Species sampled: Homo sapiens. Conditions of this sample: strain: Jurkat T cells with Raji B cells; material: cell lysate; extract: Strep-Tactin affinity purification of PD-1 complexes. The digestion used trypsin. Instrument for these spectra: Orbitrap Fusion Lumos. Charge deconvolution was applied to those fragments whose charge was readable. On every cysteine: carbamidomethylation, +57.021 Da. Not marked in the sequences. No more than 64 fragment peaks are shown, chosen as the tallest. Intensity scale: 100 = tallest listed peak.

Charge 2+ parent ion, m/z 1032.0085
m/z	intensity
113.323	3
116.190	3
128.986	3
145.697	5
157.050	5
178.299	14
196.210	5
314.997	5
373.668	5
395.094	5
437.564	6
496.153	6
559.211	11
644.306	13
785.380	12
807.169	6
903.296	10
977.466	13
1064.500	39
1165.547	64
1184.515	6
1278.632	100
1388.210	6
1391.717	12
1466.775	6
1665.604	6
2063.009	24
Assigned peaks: b8 977.47 | b9 +S 1064.50 | b10 +T 1165.55 | prec 2063.01
Hits: {"ECGKAFRQSTHLAHHQR": "60%"}